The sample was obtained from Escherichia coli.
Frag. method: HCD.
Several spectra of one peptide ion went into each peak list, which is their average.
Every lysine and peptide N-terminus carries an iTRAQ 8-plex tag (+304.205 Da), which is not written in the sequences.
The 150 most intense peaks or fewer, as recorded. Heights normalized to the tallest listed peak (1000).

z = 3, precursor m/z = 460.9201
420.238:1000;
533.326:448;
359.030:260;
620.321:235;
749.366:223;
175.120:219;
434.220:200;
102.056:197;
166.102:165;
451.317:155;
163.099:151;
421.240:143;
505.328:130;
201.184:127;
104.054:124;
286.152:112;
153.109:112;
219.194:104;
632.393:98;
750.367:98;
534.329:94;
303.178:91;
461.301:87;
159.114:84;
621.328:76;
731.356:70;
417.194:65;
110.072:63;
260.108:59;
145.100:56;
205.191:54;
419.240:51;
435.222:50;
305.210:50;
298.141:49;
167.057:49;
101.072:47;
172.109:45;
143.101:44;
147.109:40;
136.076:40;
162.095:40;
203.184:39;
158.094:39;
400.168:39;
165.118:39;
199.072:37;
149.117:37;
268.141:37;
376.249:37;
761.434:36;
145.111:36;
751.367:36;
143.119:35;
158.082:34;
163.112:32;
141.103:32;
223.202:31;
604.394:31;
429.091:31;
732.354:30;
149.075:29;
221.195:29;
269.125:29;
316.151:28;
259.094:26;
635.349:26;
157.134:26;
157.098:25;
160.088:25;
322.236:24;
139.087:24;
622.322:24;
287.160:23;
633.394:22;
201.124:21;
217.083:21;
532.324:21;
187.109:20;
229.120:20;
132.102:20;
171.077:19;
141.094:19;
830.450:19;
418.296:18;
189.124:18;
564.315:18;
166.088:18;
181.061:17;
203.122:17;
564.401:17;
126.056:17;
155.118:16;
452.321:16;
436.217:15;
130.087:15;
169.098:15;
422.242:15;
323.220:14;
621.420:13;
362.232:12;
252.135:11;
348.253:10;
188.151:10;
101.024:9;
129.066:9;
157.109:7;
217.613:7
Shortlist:
#1 DLVESVMQR | 0.99
PTMs: only the fixed ones; Molecular formula: C51[13C]7H101N16[15N]O19S; Intensity explained: 61%; Bonds covered: 7 of 8; Source protein: Isoleucine--tRNA ligase (ileS, P00956)
Peak identities: imm. Q 101.072; imm. E 102.056; imm. M 104.054; y1-H2O 157.109; y1-NH3 158.094; internal SV-CO 159.114; internal SV-H2O 169.098; y1 175.120; internal SV 187.109; internal ES-H2O 199.072; internal VE-CO 201.124; internal ES 217.083; y3²⁺ 217.613; internal VE 229.120; internal MQ 260.108; y2-NH3 286.152; y2-NH3 isotope 287.160; internal VES-H2O 298.141; y2 303.178; whole tag 305.210; internal VES 316.151; y3-NH3 417.194; b1 420.238; b1 isotope 421.240; b1 2nd isotope 422.242; y3 434.220; y3 isotope 435.222; a2 505.328; b2 533.326; b2 isotope 534.329; a3 604.394; y5 620.321; y5 isotope 621.328; y5 2nd isotope 622.322; b3 632.393; b3 isotope 633.394; y6-H2O 731.356; y6-H2O isotope 732.354; y6 749.366; y6 isotope 750.367; y6 2nd isotope 751.367; b4 761.434